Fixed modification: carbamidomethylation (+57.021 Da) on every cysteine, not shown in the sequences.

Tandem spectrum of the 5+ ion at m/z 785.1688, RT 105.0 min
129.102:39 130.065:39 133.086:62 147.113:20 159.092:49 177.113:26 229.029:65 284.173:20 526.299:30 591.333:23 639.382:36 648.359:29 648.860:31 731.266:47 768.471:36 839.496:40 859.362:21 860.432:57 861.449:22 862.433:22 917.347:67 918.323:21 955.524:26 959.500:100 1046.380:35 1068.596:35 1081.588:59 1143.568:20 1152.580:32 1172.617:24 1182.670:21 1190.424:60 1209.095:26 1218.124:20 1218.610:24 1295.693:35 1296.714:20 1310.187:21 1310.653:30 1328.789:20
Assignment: KPDCDDWESGLNAMECALHLEK[+27.9949]NVNQSLLELHK (prob. 30%)
Neutral mass: 3920.808 Da
Labelled peaks: 129.102 = y1-H2O, 147.113 = y1, 159.092 = imm W, 284.173 = y2, 526.299 = y4, 639.382 = y5, 648.359 = y16 3+, 731.266 = b6, 839.496 = y7, 917.347 = b7, 959.500 = y25 3+, 1046.380 = b8, 1081.588 = y9, 1143.568 = y19-NH3 2+, 1190.424 = b10, 1209.095 = y20-NH3 2+

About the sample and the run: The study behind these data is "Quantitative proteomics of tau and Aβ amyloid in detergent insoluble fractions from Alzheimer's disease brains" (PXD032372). The sample derives from Homo sapiens. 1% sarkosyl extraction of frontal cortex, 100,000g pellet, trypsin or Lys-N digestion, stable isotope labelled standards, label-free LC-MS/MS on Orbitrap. Recorded for this sample: material: frontal cortex; clinical group: Alzheimer's disease. The sample was digested using trypsin. Fragmentation: HCD; instrument: Orbitrap Eclipse.